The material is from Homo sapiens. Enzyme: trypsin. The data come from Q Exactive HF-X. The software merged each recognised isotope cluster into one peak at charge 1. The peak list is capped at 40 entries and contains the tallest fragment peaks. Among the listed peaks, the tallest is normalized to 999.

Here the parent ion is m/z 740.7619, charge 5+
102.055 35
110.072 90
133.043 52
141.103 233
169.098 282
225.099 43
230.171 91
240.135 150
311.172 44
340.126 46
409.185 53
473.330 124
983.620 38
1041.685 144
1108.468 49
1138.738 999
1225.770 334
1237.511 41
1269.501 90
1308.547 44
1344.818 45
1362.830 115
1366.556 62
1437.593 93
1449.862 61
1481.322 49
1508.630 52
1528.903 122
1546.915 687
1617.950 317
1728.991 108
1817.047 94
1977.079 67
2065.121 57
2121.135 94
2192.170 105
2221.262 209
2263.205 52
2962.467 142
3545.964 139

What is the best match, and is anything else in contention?
APAASEGNHTDGAEEAAGSC[+57.0215]AQAPSHSPPNK[+229.1629]PK[+229.1629] (very strong, 98%)

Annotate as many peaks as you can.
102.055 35 imm. E
110.072 90 imm. H
133.043 52 imm. C(cam)
141.103 233 a2
169.098 282 b2
225.099 43 int SH
230.171 91 intact tag
240.135 150 b3
311.172 44 b4
340.126 46 ?
409.185 53 b9-H2O++
473.330 124 y2
983.620 38 ?
1041.685 144 y5
1108.468 49 b12
1138.738 999 y6
1225.770 334 y7
1237.511 41 ?
1269.501 90 ?
1308.547 44 b14
1344.818 45 y8-H2O
1362.830 115 y8
1366.556 62 ?
1437.593 93 b15
1449.862 61 y9
1481.322 49 ?
1508.630 52 b16
1528.903 122 y10-H2O
1546.915 687 y10
1617.950 317 y11
1728.991 108 y12-NH3
1817.047 94 y13
1977.079 67 y14
2065.121 57 ?
2121.135 94 y16
2192.170 105 y17
2221.262 209 ?
2263.205 52 y18
2962.467 142 ?
3545.964 139 ?

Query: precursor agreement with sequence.
The error is -0.5 ppm, given a calculated m/z of 740.7623.

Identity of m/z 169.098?
m/z 169.098 = b2; the first 2 residues (AP), charge 1+.

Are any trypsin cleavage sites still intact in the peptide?
No missed cleavages.

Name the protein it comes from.
Ubiquitin carboxyl-terminal hydrolase BAP1 (BAP1, Q92560), residues 301 to 333.